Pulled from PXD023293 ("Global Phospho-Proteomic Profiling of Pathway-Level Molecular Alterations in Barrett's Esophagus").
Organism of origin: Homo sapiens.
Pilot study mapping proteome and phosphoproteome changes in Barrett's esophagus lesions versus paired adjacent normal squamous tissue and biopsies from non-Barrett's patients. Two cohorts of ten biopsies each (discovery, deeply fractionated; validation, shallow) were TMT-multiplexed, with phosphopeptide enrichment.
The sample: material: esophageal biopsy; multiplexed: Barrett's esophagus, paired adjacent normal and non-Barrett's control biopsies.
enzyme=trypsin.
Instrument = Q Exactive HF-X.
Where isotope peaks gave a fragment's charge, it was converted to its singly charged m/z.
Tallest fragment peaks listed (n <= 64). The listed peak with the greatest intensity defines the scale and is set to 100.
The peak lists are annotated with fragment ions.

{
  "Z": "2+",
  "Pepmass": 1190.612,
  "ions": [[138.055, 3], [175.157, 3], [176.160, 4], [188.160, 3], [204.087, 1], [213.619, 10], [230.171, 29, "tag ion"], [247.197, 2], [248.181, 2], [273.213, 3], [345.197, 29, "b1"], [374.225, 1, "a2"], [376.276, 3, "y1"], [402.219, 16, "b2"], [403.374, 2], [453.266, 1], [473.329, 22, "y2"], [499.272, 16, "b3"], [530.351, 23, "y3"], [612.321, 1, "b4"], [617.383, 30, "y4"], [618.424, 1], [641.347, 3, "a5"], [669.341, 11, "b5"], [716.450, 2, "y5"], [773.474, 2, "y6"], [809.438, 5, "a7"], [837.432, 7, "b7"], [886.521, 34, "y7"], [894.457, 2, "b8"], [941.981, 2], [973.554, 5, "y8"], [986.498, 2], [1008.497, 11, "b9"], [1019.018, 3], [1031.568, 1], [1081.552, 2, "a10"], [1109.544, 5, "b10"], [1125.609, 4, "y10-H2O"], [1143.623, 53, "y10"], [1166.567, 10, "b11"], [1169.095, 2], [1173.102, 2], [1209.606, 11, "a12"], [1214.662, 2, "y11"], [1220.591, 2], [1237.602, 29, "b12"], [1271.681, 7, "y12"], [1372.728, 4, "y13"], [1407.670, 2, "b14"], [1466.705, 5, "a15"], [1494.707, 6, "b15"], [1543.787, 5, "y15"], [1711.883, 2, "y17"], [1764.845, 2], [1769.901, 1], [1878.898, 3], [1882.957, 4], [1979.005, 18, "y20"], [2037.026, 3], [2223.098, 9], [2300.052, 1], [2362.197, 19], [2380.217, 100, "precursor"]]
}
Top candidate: (+229.16)-DGPP(+15.99)GPAGNTGAP(+15.99)GSP(+15.99)GVSGPK(+229.16) - 0.75
Neutral mass: 2379.209 Da